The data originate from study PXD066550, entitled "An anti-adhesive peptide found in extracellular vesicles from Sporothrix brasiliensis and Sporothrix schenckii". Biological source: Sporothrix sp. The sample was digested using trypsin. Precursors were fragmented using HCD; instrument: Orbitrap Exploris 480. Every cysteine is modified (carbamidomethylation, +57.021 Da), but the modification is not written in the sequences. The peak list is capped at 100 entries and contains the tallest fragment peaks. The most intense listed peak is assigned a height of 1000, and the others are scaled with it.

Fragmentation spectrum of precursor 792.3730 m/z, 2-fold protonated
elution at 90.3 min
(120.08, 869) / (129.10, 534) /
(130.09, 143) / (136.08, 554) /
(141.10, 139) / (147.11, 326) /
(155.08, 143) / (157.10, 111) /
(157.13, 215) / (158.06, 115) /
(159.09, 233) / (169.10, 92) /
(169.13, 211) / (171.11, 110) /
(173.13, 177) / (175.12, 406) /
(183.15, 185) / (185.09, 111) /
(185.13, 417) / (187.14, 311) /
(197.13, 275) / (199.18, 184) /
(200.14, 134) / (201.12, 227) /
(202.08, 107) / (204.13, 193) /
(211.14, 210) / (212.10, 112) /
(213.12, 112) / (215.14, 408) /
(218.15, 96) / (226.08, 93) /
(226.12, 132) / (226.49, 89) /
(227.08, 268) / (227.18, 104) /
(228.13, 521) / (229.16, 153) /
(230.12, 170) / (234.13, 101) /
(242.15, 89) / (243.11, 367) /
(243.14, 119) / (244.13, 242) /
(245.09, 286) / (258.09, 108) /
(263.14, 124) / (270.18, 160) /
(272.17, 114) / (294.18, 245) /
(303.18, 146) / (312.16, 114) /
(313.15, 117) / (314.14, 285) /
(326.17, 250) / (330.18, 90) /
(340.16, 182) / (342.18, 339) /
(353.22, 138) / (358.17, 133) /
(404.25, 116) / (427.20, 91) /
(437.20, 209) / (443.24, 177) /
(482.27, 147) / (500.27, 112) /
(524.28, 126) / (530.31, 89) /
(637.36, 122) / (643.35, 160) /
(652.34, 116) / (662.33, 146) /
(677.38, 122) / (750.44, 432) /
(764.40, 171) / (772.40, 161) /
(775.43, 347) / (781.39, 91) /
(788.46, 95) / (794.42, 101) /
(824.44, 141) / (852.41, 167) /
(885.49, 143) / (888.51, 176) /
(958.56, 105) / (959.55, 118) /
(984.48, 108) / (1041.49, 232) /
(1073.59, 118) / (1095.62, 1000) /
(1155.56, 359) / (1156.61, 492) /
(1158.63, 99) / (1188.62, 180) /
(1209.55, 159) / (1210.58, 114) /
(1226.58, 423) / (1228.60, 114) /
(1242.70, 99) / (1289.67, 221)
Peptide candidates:
1) [Carbamyl]-NSIANGCFFNIGAR: 45%
2) [Carbamyl]-NSIANGCFFNLGAR: 45%
The sequence fits with Ile and with Leu.
Neutral mass: 1582.731 Da
Marked peaks (first sequence): 120.08 immonium F, 1226.58 y11, 175.12 y1, 243.11 internal ANG, 1155.56 y10, 245.09 b2, 227.08 b2-H2O, 1041.49 y9, 340.16 b3-H2O, 1209.55 y11-NH3, 303.18 y3, 824.44 y7, 358.17 b3, 677.38 y6, 158.06 b1, 984.48 y8, 330.18 a3, 242.15 internal IGA, 530.31 y5